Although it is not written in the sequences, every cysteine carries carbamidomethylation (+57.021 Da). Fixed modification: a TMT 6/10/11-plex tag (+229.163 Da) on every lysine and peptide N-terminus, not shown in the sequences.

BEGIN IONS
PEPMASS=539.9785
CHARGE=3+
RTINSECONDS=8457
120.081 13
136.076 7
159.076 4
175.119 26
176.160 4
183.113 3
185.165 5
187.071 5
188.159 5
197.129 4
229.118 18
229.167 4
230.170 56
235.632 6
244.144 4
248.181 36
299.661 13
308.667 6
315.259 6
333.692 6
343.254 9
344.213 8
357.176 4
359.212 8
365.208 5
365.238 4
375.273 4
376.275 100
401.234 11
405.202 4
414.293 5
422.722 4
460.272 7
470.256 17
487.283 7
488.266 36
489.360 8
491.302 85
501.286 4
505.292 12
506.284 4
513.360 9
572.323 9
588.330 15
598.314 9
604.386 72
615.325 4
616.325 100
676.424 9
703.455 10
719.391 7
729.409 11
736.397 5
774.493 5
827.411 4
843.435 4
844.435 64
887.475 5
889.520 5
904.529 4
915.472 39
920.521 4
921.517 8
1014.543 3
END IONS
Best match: NGSQIDAVLDK
Conf.: 0.99
Competing matches: -
PTMs: only the fixed ones
Molecular formula: C64[13C]8H122N16[15N]2O23
Theoretical neutral mass: 1616.9139 Da
Precursor mass error: -0.2 ppm
Share of listed intensity explained: 71%
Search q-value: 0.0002
Protein: Intermembrane lipid transfer protein VPS13C (VPS13C, Q709C8)
Residues: 2037-2047
Neutral mass: 1616.914 Da
Ion assignments: 376.275 = y1, 491.302 = y2, 604.386 = y3, 703.455 = y4, 774.493 = y5, 889.520 = y6, 344.213 = b1, 401.234 = b2, 488.266 = b3, 616.325 = b4, 729.409 = b5, 844.435 = b6, 915.472 = b7, 1014.543 = b8, 470.256 = b3-H2O, 598.314 = b4-H2O, 827.411 = b6-NH3, 460.272 = a3, 588.330 = a4, 887.475 = a7, 159.076 = int DA-CO, 187.071 = int DA, 229.118 = int ID, 357.176 = int QID, 230.170 = whole tag

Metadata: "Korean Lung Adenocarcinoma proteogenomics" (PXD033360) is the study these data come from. The biological material was derived from Homo sapiens. Experimental condition: material: lung tissue; clinical group: never-smoker lung adenocarcinoma without EGFR or ALK alteration; extract: tryptic peptides, high-pH reversed-phase fraction, global proteome; fraction: 10. For digestion, trypsin was used. Fragmentation: HCD; instrument: Q Exactive.